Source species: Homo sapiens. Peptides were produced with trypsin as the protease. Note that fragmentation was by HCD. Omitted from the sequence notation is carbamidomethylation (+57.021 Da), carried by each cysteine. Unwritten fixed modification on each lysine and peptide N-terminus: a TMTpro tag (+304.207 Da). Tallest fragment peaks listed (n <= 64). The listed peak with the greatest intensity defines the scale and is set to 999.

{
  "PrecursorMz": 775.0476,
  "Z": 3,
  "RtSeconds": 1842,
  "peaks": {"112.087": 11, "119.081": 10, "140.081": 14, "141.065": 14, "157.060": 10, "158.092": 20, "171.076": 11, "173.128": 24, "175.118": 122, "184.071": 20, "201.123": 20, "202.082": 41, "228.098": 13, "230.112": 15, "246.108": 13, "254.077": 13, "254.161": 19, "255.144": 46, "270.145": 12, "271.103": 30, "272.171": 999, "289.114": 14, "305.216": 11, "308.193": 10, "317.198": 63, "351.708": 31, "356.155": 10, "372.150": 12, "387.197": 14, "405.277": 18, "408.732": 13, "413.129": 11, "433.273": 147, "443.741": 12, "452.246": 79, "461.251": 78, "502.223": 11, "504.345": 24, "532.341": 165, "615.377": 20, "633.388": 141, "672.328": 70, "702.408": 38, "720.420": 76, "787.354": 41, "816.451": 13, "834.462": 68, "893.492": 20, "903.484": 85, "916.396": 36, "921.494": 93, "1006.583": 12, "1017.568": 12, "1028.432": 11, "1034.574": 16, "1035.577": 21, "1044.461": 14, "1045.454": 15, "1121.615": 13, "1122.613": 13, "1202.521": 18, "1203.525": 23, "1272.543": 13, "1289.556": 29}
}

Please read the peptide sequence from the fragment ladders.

For the precursor at m/z 775.0476 in charge state 3+, the neutral mass is 2322.121 Da.

The y-ion series, read from the C-terminus, with a start of 19.018 (water plus a proton):
y1 175.118: +156.100 = R
y2 272.171: +97.053 = P
y3 387.197: +115.026 = D
y4 502.223: +115.026 = D
y6 672.328: +170.105 = a gap, perhaps A + V, or G + L/I
y7 787.354: +115.026 = D
y8 916.396: +129.042 = E
y9 1044.461: +128.065 = Q
y11 1202.521: +158.060 = a gap, perhaps A + S, or G + T
y12 1289.556: +87.035 = S
How far from the last y ion to MH+? 1033.57 = an unread stretch

b ions read from the N-terminal end; the starting point is a proton (1.007):
b1 433.273: +432.266 = Q with the terminal +304.21
b2 532.341: +99.068 = V
b3 633.388: +101.047 = T
b4 720.420: +87.032 = S
b5 834.462: +114.042 = N
b6 921.494: +87.032 = S
b7 1034.574: +113.080 = L/I
b8 1121.615: +87.041 = S

These singly charged ions give only part of the sequence: QVTSNSLS{158.060}QED{170.105}DDPR. L stands for leucine or isoleucine, which have the same mass.

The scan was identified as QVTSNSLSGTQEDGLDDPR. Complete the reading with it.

158.060: GT, 158.069 by calculation
170.105: GL, 170.106 by calculation
Total: 2322.126 Da calculated, 2322.121 Da from the precursor.

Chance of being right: 99%
Interpreted peaks:
y2 272.171
b2 532.341
b1 433.273
b3 633.388
y1 175.118
b6 921.494
b6-H2O 903.484
b4 720.420
y6 672.328
b5 834.462
y2-NH3 255.144
internal SN 202.082
y7 787.354
b4-H2O 702.408
y8 916.396
internal SNS-H2O 271.103
y12 1289.556
internal VT-CO 173.128
a2 504.345
y11+i 1203.525
internal VT 201.123
internal SN-H2O 184.071
a6 893.492
b3-H2O 615.377
y1-NH3 158.092
y2-H2O 254.161
a1 405.277
y11 1202.521
b7 1034.574
internal TQ 230.112
y9 1044.461
internal SNS 289.114
y3 387.197
b5-H2O 816.451
b8+i 1122.613
internal SGT-H2O 228.098
internal SGT 246.108
b8 1121.615
a7 1006.583
tag ion 305.216
y4 502.223
R-NH3 immonium 112.087